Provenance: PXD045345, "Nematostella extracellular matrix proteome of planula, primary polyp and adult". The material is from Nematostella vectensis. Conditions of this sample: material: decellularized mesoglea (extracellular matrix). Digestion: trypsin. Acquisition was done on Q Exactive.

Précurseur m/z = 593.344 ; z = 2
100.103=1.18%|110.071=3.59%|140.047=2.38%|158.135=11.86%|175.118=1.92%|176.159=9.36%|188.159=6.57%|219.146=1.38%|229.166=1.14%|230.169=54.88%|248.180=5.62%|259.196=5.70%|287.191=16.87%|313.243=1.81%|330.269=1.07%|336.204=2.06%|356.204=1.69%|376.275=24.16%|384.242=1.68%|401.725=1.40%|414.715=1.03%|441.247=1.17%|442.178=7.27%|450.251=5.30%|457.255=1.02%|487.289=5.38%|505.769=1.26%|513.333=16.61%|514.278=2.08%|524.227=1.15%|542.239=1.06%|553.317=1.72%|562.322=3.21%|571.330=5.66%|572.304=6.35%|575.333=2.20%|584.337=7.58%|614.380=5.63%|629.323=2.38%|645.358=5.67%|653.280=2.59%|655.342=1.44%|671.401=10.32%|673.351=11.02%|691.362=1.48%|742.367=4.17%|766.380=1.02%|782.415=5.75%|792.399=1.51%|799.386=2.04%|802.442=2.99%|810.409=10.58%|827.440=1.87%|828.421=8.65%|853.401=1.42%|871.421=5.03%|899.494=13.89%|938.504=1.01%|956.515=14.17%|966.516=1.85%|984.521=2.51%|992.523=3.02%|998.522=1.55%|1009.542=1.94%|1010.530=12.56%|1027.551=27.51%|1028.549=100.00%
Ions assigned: 230.169 [cleaved tag] | 376.275 [y1] | 287.191 [b1] | 513.333 [y2] | 899.494 [y6] | 673.351 [b5] | 810.409 [b6] | 671.401 [y4] | 584.337 [p-18^2] | 572.304 [b4] | 782.415 [a6] | 259.196 [a1] | 645.358 [a5] | 614.380 [y3] | 487.289 [a3] | 450.251 [y6^2] | 110.071 [imm H] | 802.442 [y5] | 336.204 [y4^2] | 384.242 [b2] | 792.399 [b6-18] | 655.342 [b5-18] | 401.725 [y5^2] | 441.247 [y6-18^2] | 524.227 [int PMGTH]
Plausible peptides:
  (tmt)-GPMGTHK(tmt) | near certain, 99%
Chemical formula: C46[13C]8H90N12[15N]2O13S; Theoretical neutral mass: 1184.6742 Da; Cleavages seen: 6 of 6; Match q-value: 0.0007; From protein: Phosphonoacetaldehyde hydrolase (NEMVEDRAFT_v1g244396, A7SCZ3); Order taken from the database: none